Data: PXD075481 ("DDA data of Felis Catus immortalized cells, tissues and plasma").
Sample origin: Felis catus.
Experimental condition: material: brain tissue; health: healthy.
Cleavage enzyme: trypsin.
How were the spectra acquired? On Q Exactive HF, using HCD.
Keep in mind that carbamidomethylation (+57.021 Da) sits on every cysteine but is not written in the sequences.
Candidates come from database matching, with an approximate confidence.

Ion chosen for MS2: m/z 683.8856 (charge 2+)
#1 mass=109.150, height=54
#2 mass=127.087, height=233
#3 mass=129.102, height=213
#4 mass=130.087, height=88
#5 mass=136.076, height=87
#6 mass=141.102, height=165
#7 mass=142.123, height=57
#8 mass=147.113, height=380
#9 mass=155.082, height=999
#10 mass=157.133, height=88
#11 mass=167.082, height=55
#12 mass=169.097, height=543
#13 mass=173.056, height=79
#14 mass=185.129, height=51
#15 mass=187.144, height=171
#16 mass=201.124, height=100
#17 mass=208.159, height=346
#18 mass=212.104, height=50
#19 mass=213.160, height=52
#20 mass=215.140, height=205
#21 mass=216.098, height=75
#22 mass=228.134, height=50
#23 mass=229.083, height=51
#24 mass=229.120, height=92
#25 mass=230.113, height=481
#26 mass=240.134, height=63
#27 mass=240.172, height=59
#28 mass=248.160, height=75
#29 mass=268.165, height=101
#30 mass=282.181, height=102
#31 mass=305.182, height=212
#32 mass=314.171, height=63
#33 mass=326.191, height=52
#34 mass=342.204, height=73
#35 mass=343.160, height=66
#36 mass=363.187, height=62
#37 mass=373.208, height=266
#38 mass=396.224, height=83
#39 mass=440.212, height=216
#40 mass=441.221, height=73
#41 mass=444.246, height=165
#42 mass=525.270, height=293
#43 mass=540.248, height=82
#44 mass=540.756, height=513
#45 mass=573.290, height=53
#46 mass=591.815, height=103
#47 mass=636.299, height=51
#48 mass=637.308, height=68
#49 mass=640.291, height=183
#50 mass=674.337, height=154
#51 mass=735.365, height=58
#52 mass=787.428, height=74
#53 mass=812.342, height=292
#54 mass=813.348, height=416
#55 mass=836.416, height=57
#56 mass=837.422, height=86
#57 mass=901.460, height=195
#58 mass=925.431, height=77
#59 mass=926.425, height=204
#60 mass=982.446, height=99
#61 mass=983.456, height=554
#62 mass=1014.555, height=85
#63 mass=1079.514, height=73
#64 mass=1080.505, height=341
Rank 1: IAPALNITEAPEK
Est. probability: 99%
Precursor error: +4.6 ppm
Explained intensity: 19%
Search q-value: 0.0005
Protein: Sorting nexin 19 (SNX19, A0ABI7XQS7)
Taxon: Felis catus
Neutral mass: 1365.757 Da
Assigned peaks:
ion	m/z
y1-H2O	129.102
y1-NH3	130.087
y1	147.113
a2	157.133
b2	185.129
b3	282.181
y3	373.208
y4	444.246
y5	573.290
y11++	591.815
y6	674.337
y7	787.428
y8	901.460
y9	1014.555
Probable second peptide in the scan: GDIPGLGDDGYGTK, 2+, precursor 682.81. Ions: b2 173.056, y2 248.160, y3 305.182, b5 440.212, y5 525.270, y6 640.291, y8 812.342, y9 925.431, y10 982.446